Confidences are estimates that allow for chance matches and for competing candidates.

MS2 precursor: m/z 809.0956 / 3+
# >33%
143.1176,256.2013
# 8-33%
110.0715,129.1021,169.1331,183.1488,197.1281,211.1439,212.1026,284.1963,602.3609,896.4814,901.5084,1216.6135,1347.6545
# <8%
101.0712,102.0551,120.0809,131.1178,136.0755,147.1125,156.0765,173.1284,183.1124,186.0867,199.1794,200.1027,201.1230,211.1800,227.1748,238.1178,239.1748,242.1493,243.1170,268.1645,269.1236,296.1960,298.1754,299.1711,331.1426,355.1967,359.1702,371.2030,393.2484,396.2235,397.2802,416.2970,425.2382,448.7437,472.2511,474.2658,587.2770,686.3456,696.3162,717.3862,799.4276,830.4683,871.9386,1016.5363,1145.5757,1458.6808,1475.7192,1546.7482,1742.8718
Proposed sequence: (+57.02)-ILLQGTPVAQMAEDAIDGERLK 70% or something else 30%
Peak identities:
* 101.0712 = Imm-Q
* 102.0551 = Imm-E
* 129.1021 = y1-H2O
* 143.1176 = a1
* 147.1125 = y1
* 169.1331 = internal-PV-CO
* 186.0867 = internal-QG
* 197.1281 = internal-PV
* 199.1794 = internal-LL-CO
* 200.1027 = internal-AQ
* 227.1748 = internal-LL
* 242.1493 = internal-LQ
* 256.2013 = a2
* 268.1645 = internal-PVA
* 284.1963 = b2
* 298.1754 = internal-TPV
* 299.1711 = internal-LQG
* 331.1426 = internal-AQM
* 355.1967 = internal-GTPV
* 396.2235 = internal-PVAQ
* 397.2802 = b3
* 416.2970 = y3
* 602.3609 = y5
* 717.3862 = y6
* 830.4683 = y7
* 871.9386 = y16(2+)
* 901.5084 = y8
* 1016.5363 = y9
* 1145.5757 = y10
* 1216.6135 = y11
* 1347.6545 = y12
* 1458.6808 = y13-NH3
* 1475.7192 = y13
* 1546.7482 = y14
* 1742.8718 = y16

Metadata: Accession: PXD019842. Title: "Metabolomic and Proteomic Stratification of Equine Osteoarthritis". The sample originates from Equus caballus. Digestion was done with trypsin. MS/MS acquired on Q Exactive.